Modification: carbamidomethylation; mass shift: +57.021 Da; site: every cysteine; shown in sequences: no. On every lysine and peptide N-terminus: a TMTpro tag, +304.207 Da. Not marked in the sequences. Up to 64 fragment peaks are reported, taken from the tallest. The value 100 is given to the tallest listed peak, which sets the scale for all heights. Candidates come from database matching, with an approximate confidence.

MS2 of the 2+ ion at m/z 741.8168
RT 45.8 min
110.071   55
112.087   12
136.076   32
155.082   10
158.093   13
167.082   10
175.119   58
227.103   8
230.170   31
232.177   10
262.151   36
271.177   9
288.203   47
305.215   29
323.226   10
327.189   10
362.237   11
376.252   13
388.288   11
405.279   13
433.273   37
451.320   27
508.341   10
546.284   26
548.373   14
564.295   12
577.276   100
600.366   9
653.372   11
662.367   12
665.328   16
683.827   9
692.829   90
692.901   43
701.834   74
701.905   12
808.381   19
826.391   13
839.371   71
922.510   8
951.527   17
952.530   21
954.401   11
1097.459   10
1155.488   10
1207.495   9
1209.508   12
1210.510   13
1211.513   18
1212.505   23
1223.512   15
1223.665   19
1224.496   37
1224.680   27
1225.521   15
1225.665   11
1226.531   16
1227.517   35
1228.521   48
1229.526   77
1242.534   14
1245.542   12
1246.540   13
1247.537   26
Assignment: GS[+79.9663]DFDCELR
Confidence: near certain
Chemical formula: C52[13C]7H93N14[15N]2O24PS | Mass error: +0.5 ppm | Explained intensity: 33% | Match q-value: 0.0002 | Species: Homo sapiens | Order not fixed by the main ion series: F4-D5, C6-E7
Explained peaks:
imm R-NH3 112.087
y1-NH3 158.093
y1 175.119
y2-NH3 271.177
y2 288.203
intact tag 305.215
b1 362.237
b3-H3PO4 546.284
y4 577.276
parent-H3PO4^2+ 692.829
b5-H3PO4 808.381
y6 839.371
y7 954.401
b7-H3PO4 1097.459

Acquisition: The sample analysed here came from Homo sapiens. Recorded for this sample: strain: HEC-50B; material: cells; time: 12 days culture; extract: phosphopeptides (Fe-NTA enrichment); mixed conditions: wild type and MAPK14 knockout, 2D monolayer and 3D spheroid; fraction: 3. Proteolytic enzyme: trypsin. Acquired on Orbitrap Exploris 480 with HCD.